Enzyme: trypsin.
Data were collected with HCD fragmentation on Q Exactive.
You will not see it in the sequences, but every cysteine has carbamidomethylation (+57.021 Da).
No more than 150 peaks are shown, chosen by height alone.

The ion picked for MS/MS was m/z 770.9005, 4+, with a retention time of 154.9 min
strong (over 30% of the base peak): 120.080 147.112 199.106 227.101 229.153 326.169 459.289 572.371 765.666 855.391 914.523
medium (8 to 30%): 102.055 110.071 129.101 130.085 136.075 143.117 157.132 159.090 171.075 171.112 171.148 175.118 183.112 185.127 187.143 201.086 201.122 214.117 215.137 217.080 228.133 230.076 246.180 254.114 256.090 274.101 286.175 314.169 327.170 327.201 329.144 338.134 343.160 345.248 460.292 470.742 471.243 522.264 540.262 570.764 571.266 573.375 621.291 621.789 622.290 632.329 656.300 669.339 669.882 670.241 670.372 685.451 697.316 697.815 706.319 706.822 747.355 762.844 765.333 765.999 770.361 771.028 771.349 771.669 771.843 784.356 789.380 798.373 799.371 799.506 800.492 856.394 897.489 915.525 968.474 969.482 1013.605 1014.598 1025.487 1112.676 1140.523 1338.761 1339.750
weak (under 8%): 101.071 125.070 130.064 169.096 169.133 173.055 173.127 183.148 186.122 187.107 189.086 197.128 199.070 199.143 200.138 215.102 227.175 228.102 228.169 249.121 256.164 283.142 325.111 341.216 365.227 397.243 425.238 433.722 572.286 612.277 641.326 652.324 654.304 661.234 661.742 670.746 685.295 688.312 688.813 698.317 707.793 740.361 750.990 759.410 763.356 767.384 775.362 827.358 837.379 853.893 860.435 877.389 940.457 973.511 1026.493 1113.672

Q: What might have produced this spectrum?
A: LAAHEFEGLGDTSTLAEPEVVDNLINVVK, probability 0.99

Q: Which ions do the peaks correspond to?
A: 102.055 = immonium E; 110.071 = immonium H; 120.080 = immonium F; 129.101 = y1-H2O; 130.085 = y1-NH3; 143.117 = int. GL-CO; 147.112 = y1; 157.132 = a2; 171.075 = int. TS-H2O; 171.112 = int. GL; 171.148 = int. VV-CO; 173.055 = int. GD; 173.127 = y3^2; 185.127 = b2; 186.122 = int. NV-CO; 187.107 = int. VD-CO; 187.143 = int. TL-CO; 189.086 = int. TS; 197.128 = int. TL-H2O; 199.070 = int. DT-H2O; 199.106 = int. EP-CO; 199.143 = int. VV; 200.138 = int. NL-CO; 201.086 = int. AE; 214.117 = int. NV; 215.102 = int. VD; 215.137 = int. TL; 217.080 = int. DT; 227.101 = int. EP; 227.175 = int. LI; 228.102 = int. EP 13C; 228.133 = int. NL; 228.169 = a3; 229.153 = y2-NH3; 230.076 = int. DN; 246.180 = y2; 256.090 = int. GDT-H2O; 256.164 = b3; 274.101 = int. GDT; 286.175 = int. TLA; 314.169 = int. LAE; 326.169 = b6-H2O^2; 327.201 = int. INV; 329.144 = int. VDN; 341.216 = int. NLI; 343.160 = int. DNL; 345.248 = y3; 425.238 = int. PEVV; 459.289 = y4; 460.292 = y4 13C; 522.264 = b5; 540.262 = int. PEVVD; 570.764 = b11^2; 571.266 = b11^2 13C; 572.371 = y5; 573.375 = y5 13C; 612.277 = b12-H2O^2; 621.291 = b12^2; 621.789 = b12^2 13C; 622.290 = b12^2 13C2; 654.304 = int. PEVVDN; 669.339 = b6; 669.882 = y12^2; 685.451 = y6; 706.319 = b14-H2O^2; 706.822 = b14-H2O^2 13C; 798.373 = b7; 799.371 = b7 13C; 799.506 = y7; 837.379 = b8-H2O; 855.391 = b8; 856.394 = b8 13C; 897.489 = y8-NH3; 914.523 = y8; 915.525 = y8 13C; 968.474 = b9; 969.482 = b9 13C; 1013.605 = y9; 1025.487 = b10; 1026.493 = b10 13C; 1112.676 = y10; 1113.672 = y10 13C; 1140.523 = b11; 1338.761 = y12